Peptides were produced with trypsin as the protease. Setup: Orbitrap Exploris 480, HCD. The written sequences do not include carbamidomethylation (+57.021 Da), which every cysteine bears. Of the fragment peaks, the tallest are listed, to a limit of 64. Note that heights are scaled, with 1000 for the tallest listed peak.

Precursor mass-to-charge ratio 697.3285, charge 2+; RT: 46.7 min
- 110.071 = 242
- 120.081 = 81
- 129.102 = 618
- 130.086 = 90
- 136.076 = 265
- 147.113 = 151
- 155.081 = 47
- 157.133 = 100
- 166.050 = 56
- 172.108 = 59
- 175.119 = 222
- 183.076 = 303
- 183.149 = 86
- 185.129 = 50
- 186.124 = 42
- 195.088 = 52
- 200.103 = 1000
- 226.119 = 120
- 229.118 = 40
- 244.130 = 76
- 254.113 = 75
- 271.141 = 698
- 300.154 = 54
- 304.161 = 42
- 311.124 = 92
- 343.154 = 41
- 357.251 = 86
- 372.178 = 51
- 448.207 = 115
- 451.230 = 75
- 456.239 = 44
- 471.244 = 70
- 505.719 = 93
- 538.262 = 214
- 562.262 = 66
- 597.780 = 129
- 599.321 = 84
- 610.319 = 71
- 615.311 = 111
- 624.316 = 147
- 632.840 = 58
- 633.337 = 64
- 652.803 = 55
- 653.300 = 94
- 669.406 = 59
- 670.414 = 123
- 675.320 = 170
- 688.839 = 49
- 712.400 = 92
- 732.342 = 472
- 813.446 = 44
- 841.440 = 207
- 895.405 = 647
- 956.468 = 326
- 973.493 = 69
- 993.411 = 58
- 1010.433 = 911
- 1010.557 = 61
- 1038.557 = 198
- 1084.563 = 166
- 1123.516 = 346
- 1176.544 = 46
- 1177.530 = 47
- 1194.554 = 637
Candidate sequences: {"AQAIDYGHSFER": 0.99}
Mods: none | Theoretical neutral mass: 1392.6422 Da | Precursor error: +0.2 ppm | Share of listed intensity explained: 67% | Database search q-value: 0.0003 | Neutral mass: 1392.642 Da
Fragment assignments: {"b2": 200.10, "y8": 1010.43, "b3": 271.14, "y7": 895.41, "y10": 1194.55, "y6": 732.34, "y9": 1123.52, "b2-NH3": 183.08, "imm. Y": 136.08, "imm. H": 110.07, "y1": 175.12, "y4": 538.26, "y5": 675.32, "y10++": 597.78, "y7++": 448.21, "int AI-CO": 157.13, "y11-NH3++": 653.30, "y8++": 505.72, "imm. F": 120.08, "b3-NH3": 254.11, "y3": 451.23, "y9++": 562.26, "a2": 172.11, "y8-NH3": 993.41, "y11-H2O++": 652.80, "int AID": 300.15, "int GH": 195.09, "int AI": 185.13, "y10-NH3": 1177.53, "y10-H2O": 1176.54, "y2": 304.16, "int ID": 229.12}